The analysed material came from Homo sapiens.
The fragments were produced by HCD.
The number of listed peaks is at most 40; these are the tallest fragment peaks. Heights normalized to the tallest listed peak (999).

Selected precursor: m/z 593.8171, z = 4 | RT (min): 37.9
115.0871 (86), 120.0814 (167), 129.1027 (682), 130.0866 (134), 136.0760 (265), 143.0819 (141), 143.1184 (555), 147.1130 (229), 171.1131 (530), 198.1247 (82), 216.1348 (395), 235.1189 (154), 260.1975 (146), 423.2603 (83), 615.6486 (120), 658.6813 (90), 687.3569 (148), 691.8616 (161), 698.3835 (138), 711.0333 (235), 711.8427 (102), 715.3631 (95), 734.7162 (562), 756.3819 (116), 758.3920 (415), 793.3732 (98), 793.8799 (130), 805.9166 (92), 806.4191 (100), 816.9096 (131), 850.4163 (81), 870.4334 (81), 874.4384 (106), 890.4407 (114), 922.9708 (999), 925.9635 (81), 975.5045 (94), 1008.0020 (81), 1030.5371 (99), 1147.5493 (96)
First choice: VAAASKPHVEIRQDGDQFYIK [high, 99%]
PTMs: none
Precursor mass error: +4.6 ppm
Cleavages seen: 14 of 20
Protein match: Cellular retinoic acid-binding protein 1 (CRABP1, P29762)
Position in protein: 34-54
Precursor neutral mass: 2371.239 Da
Annotated peaks: y1 (147.11), y2 (260.20), y3 (423.26), y5 (698.38), y7 (870.43), y11++ (691.86), y12++ (756.38), y13++ (805.92), y14++ (874.44), y15++ (922.97), y15+++ (615.65), y17++ (1030.54), y17+++ (687.36), y18+++ (711.03), y19+++ (734.72), y20+++ (758.39), b2 (171.11), b18++ (975.50), y1-H2O (129.10), y1-NH3 (130.09), a2 (143.12), AA-CO internal (115.09), AA internal (143.08), SK-H2O internal (198.12), SK internal (216.13), PH internal (235.12), immonium F (120.08), immonium Y (136.08), y13++ 13C (806.42)